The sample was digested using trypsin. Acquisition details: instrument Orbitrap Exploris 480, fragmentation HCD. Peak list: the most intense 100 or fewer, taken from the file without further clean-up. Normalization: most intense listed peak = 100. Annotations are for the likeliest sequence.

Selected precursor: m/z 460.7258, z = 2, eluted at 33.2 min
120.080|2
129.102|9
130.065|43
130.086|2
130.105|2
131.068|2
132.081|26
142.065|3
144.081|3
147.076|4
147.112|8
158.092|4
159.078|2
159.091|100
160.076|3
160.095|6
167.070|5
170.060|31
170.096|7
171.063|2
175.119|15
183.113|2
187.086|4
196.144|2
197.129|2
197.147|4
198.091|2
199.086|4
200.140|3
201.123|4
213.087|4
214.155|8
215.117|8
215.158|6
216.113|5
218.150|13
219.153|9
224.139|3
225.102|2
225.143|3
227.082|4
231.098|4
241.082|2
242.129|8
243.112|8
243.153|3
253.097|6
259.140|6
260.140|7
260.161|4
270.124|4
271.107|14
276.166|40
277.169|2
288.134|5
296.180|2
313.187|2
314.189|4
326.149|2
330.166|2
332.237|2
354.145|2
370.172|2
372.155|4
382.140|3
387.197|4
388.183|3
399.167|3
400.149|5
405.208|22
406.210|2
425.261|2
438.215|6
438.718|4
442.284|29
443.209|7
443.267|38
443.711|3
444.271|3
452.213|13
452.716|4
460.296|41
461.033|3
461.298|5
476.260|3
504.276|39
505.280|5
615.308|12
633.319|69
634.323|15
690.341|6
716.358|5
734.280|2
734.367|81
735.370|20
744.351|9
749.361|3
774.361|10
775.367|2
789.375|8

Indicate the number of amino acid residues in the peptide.
7 residues long.

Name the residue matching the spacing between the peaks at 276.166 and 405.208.
Observed difference: 129.042. Matching residue: glutamate (E). Residue mass: 129.043.

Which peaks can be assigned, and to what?
m/z 175.119: y1
m/z 276.166: y2
m/z 405.208: y3
m/z 504.276: y4
m/z 633.319: y5
m/z 734.367: y6
m/z 288.134: b2
m/z 158.092: y1-NH3
m/z 259.140: y2-NH3
m/z 387.197: y3-H2O
m/z 388.183: y3-NH3
m/z 615.308: y5-H2O
m/z 716.358: y6-H2O
m/z 270.124: b2-H2O
m/z 399.167: b3-H2O
m/z 260.140: a2
m/z 452.213: prec-NH3 2+
m/z 213.087: TE-H2O internal
m/z 231.098: TE internal
m/z 330.166: TEV internal
m/z 159.091: immonium W
m/z 160.095: immonium W isotope
m/z 277.169: y2 isotope
m/z 406.210: y3 isotope
m/z 452.716: prec-NH3 2+ isotope
m/z 505.280: y4 isotope
m/z 634.323: y5 isotope
m/z 735.370: y6 isotope

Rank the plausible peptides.
WTEVETR (confidence 99%)